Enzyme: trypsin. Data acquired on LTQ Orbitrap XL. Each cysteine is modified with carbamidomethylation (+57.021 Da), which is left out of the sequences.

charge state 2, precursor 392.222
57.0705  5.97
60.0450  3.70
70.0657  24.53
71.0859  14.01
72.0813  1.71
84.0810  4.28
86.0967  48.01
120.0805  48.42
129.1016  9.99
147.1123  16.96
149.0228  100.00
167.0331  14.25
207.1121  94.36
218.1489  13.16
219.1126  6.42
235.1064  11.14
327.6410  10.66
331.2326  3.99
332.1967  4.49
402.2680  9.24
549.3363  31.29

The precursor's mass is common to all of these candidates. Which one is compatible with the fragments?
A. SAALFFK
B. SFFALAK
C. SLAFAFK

Result: B, SFFALAK. b and y ions matched in the spectrum: 1 for A, 6 for B and 1 for C.

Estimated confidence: 99%
Ions assigned: y1 at 147.1123, y2 at 218.1489, y3 at 331.2326, y4 at 402.2680, y5 at 549.3363, b2 at 235.1064, y1-H2O at 129.1016, a1 at 60.0450, a2 at 207.1121, FA internal at 219.1126, FAL internal at 332.1967, imm(K-NH3) at 84.0810, imm(L/I) at 86.0967, imm(F) at 120.0805